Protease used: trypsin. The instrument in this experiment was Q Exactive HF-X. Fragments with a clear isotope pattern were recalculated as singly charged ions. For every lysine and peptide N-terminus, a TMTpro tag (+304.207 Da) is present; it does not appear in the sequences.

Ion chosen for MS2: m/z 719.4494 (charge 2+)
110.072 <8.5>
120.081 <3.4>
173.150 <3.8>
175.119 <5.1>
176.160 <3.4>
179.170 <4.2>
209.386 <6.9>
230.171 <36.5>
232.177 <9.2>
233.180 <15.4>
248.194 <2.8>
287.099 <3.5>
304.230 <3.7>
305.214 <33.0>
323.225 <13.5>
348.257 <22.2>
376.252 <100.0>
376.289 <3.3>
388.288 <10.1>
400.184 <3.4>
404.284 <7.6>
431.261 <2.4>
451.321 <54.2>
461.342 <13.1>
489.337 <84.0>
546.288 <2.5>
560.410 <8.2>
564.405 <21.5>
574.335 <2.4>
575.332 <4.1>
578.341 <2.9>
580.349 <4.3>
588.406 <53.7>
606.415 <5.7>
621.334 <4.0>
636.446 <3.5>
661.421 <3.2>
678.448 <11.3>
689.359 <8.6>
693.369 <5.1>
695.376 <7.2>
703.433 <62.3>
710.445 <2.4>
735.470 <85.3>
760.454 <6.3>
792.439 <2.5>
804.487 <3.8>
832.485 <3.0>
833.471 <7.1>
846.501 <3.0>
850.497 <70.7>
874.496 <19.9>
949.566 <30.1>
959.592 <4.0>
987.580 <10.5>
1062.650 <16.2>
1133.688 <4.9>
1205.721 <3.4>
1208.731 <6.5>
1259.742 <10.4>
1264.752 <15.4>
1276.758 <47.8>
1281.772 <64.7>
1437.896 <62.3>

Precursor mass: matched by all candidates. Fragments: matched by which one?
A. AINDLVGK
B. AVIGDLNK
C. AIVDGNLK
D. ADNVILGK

C fits best. In terms of matched b and y ions, the counts are 6 for A, 8 for B, 14 for C and 4 for D.

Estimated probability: 99%
What each peak is: 287.099 is int. DGN; 305.214 is whole tag; 348.257 is a1; 376.252 is b1; 400.184 is int. DGNL; 451.321 is y1; 461.342 is a2; 489.337 is b2; 560.410 is a3; 564.405 is y2; 588.406 is b3; 661.421 is y3-NH3; 678.448 is y3; 703.433 is b4; 710.445 is p-H2O++; 735.470 is y4; 760.454 is b5; 832.485 is y5-H2O; 833.471 is y5-NH3; 846.501 is a6; 850.497 is y5; 874.496 is b6; 949.566 is y6; 959.592 is a7; 987.580 is b7; 1062.650 is y7; 1437.896 is p